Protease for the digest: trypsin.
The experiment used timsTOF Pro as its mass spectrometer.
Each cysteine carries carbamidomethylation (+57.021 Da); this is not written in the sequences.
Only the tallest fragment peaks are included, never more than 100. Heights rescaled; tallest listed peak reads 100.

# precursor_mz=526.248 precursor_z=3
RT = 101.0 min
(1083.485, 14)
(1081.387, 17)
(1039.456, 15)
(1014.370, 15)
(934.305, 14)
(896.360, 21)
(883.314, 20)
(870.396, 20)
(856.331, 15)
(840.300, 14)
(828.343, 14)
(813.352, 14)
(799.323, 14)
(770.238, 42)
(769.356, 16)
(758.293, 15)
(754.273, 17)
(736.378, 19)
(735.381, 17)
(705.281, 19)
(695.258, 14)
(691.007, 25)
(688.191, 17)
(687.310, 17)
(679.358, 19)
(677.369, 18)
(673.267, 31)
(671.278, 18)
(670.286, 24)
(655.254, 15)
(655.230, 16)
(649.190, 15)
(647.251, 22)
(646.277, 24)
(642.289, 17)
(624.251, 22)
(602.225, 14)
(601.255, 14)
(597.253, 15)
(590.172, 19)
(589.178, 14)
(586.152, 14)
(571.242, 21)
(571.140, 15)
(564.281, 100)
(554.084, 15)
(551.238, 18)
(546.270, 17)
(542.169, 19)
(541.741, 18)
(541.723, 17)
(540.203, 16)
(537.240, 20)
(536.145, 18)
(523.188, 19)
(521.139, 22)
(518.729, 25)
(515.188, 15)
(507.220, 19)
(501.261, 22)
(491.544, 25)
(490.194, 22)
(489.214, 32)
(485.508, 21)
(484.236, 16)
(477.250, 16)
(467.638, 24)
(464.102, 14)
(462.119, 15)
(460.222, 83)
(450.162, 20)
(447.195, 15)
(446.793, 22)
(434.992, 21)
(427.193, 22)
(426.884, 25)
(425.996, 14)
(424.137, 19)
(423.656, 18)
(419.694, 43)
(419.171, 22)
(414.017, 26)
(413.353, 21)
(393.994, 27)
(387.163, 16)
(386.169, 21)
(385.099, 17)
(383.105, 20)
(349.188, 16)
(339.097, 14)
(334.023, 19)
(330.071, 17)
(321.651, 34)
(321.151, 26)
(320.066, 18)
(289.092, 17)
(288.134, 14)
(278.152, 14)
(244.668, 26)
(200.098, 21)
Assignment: LMDFYETISQAMK
Estimated confidence: confident, 99%
Mods: none
Calculated monoisotopic mass: 1575.7313 Da
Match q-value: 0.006
Protein match: Apolipoprotein A-I (apoa1, Q91488)
Residues: 249-261
Measured neutral mass: 1575.722 Da
Order not shown by the fragments: L1-F4, M12-K13
Fragment ions:
ion	m/z
y5	564.28
y4-NH3	460.22
b4-H2O	489.21
b5	670.29
b4	507.22
y6	677.37
a5	642.29
y5-H2O	546.27
y3	349.19
y4	477.25
y2	278.15
b6	799.32